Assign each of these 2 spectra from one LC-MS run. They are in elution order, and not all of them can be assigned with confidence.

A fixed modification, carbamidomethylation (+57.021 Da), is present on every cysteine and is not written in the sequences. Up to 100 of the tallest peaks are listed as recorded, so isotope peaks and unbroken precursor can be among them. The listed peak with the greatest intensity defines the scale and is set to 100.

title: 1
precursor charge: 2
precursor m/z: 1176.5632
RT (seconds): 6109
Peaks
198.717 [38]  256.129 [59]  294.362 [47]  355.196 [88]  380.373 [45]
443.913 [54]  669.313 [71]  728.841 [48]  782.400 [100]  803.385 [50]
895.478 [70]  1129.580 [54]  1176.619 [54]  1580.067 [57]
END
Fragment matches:
669.313 y6
782.400 y7
895.478 y8
1129.580 y10
256.129 b3-H2O
355.196 b4-H2O
Proposed peptides:
1. SVSVVETDYDQYALLYSQGSK	0.60

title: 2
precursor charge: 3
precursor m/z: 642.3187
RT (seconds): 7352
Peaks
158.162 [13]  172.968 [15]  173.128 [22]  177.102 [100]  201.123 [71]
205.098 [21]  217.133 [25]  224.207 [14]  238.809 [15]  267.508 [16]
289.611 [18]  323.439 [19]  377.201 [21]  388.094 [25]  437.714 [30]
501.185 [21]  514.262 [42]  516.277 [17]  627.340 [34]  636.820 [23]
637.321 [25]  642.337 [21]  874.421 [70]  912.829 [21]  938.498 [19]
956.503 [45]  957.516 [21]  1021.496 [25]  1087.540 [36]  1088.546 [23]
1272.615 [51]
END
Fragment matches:
377.201 y3
514.262 y4
627.340 y5
956.503 y8
1087.540 y9
1272.615 y11
636.820 y11^2
205.098 b2
938.498 y8-H2O
177.102 a2
173.128 internal SI-CO
201.123 internal SI
637.321 y11^2 13C
1088.546 y9 13C
Proposed peptides:
1. GFFTSIGQMTDLIHTEK	0.90

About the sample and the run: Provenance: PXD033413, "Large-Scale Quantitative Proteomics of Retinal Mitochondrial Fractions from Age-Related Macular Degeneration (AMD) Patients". The sample was obtained from Homo sapiens. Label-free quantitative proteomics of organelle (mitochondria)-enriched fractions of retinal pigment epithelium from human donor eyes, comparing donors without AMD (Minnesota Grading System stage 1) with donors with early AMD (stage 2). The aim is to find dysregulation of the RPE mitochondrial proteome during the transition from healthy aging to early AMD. Recorded for this sample: material: retinal pigment epithelium, organelle-enriched fraction; clinical group: no AMD (Minnesota Grading System stage 1). The sample was digested using trypsin. Analysis was carried out on Orbitrap Fusion Lumos.